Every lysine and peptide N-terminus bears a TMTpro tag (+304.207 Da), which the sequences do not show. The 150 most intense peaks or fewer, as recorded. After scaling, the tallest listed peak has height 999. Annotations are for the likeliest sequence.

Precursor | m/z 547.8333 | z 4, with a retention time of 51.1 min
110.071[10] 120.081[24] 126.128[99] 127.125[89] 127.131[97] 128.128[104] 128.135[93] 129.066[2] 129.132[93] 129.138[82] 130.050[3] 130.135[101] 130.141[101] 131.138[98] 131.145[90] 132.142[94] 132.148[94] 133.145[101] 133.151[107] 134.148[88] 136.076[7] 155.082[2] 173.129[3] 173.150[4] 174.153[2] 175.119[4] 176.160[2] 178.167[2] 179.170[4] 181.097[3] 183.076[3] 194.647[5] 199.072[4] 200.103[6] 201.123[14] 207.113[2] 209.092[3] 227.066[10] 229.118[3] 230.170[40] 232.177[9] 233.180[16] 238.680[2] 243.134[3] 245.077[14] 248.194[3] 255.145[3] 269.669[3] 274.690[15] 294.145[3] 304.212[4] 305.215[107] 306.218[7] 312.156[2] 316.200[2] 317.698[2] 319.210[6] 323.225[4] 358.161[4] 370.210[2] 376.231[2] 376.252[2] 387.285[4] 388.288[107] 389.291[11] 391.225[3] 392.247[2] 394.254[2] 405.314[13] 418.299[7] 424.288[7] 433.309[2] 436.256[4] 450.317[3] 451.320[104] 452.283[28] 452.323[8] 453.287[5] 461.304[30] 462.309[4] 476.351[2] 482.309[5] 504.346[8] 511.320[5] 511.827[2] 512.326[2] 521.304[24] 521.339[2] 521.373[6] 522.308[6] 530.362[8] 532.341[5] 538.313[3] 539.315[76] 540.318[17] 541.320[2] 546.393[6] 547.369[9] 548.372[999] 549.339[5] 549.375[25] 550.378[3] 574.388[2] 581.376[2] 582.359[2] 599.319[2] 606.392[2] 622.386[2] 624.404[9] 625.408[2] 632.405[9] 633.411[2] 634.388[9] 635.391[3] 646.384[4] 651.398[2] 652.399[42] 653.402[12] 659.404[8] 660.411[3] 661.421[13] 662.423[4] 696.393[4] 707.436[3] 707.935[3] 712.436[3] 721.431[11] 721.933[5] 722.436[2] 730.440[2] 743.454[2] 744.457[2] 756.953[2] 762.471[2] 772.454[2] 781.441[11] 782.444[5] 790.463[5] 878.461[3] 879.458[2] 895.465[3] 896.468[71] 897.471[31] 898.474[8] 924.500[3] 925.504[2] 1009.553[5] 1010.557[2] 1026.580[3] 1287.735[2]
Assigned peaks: y1 +K at 451.320; y2^2 +P at 274.690; b1 +F at 452.283; b2 +S at 539.315; b3 +I at 652.399; b4 +E at 781.441; b5 +D at 896.468; b6 +L at 1009.553; b7^2 +K at 721.431; b8^2 +A at 756.953; y1-18 at 433.309; y2-18 at 530.362; y3-17 at 659.404; y4-17 at 730.440; b2-18 at 521.304; b3-18 at 634.388; b5-18 at 878.461; a1 at 424.288; a2 at 511.320; a3 at 624.404; int. SI-28 at 173.129; int. AQ at 200.103; int. SI at 201.123; int. ED-18 at 227.066; int. DL at 229.118; int. IE at 243.134; int. ED at 245.077; int. IED at 358.161; int. KA-28 at 476.351; int. KA at 504.346; int. LK at 546.393; int. KAQ at 632.405; int. DLK at 661.421; int. EDLK at 790.463; immonium F at 120.081; intact tag at 305.215; reporter ion at 126.128; reporter ion at 127.125; reporter ion at 127.131; reporter ion at 128.128; reporter ion at 128.135; reporter ion at 129.132; reporter ion at 129.138; reporter ion at 130.135; reporter ion at 130.141; reporter ion at 131.138; reporter ion at 131.145; reporter ion at 132.142; reporter ion at 132.148; reporter ion at 133.145; reporter ion at 133.151; reporter ion at 134.148; intact tag 13C at 306.218; y1 13C at 452.323; b1 13C at 453.287; a2 13C at 512.326; b2-18 13C at 522.308; b2 13C at 540.318; b2 13C2 at 541.320; a3 13C at 625.408; int. KAQ 13C at 633.411; b3-18 13C at 635.391; b3 13C at 653.402; y3-17 13C at 660.411; int. DLK 13C at 662.423; b7^2 13C at 721.933; b7^2 13C2 at 722.436; b4 13C at 782.444; b5-18 13C at 879.458; b5 13C at 897.471; b5 13C2 at 898.474; b6 13C at 1010.557
Shortlist: {"FSIEDLKAQPK": "secure, 99%"}
Mods: only the fixed ones; Chemical formula: C82[13C]21H169N17[15N]6O27; Calculated mass: 2187.3085 Da; Bond coverage: 10 of 10; Protein: Thymocyte nuclear protein 1 (THYN1, Q9P016); Residues: 75-85; Species: Homo sapiens; Observed mass: 2187.304 Da; Order taken from the database: none

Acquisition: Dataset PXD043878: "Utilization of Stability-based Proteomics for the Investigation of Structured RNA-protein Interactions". Taxonomy: Homo sapiens. Sample conditions: strain: LNCaP; material: nuclear lysate. Digestion enzyme: trypsin. MS/MS on Orbitrap Exploris 480, fragmentation by HCD.